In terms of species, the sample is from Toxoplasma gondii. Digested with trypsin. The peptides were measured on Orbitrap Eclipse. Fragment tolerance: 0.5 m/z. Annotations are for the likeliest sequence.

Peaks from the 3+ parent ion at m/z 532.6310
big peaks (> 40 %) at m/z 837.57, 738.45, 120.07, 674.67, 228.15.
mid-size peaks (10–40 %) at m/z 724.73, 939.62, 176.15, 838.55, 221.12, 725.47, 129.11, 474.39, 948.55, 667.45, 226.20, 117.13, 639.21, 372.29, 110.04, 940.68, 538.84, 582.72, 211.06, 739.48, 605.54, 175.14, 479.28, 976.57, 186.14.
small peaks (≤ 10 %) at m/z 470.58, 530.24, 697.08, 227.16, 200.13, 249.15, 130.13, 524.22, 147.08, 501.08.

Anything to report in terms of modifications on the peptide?
No, there is none to report.

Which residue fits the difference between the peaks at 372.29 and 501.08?
Taking the difference yields 128.79, in agreement with glutamate (E), residue mass 129.04.

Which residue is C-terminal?
K, that is, lysine.

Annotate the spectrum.
* 120.07 = Imm-F
* 674.67 = y12 2+
* 724.73 = y13 2+
* 939.62 = y8
* 221.12 = a2
* 129.11 = y1-H2O
* 639.21 = y11 2+ or b6-H2O
* 372.29 = y3
* 110.04 = Imm-H
* 940.68 = y8 M+1
* 538.84 = y9 2+
* 582.72 = y10 2+
* 470.58 = y8 2+
* 249.15 = b2
* 147.08 = y1
* 501.08 = y4

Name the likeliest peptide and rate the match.
FTALSHPEVLEPKK, probability 99%

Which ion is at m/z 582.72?
For m/z 582.72, the assignment is y10 2+: the last 10 residues (SHPEVLEPKK), charge 2+.